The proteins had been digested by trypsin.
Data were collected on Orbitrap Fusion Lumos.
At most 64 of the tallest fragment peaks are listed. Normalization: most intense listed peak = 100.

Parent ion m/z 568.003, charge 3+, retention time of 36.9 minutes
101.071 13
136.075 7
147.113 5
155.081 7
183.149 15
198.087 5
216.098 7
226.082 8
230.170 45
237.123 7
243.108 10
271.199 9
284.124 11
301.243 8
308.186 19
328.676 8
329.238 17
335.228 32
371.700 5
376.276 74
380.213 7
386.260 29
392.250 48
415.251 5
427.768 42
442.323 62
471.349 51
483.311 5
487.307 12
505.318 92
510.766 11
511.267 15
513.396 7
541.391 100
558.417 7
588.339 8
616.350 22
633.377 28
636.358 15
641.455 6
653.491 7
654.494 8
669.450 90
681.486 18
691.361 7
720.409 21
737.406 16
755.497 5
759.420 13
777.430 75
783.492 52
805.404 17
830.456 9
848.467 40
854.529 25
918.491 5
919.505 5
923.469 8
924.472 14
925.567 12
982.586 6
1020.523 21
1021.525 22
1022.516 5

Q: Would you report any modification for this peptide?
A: Yes, as follows: a TMT 6/10/11-plex tag on the N-terminus and a TMT 6/10/11-plex tag on K12.

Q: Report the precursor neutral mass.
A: 1700.987 Da, the result of (m/z minus 1.00728) times 3.

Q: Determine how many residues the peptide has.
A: The peptide is 12 residues long.

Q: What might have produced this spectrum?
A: [+229.1629]-VLVQNAAGSQEK[+229.1629]
Confidence: 99%

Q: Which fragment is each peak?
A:
mz,ion
101.071,imm. Q
198.087,internal-SQ-H2O
216.098,internal-SQ
230.170,whole tag
243.108,internal-QN
301.243,a1
308.186,y3-H2O++
329.238,b1
376.276,y1
380.213,y5-H2O++
442.323,b2
487.307,y2-H2O
505.318,y2
513.396,a3
541.391,b3
616.350,y3-NH3
633.377,y3
641.455,a4
669.450,b4
720.409,y4
755.497,a5
759.420,y5-H2O
777.430,y5
783.492,b5
830.456,y6-H2O
848.467,y6
854.529,b6
919.505,y7
925.567,b7
982.586,b8

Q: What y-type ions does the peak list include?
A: y1, y2, y3, y4, y5, y6 and y7.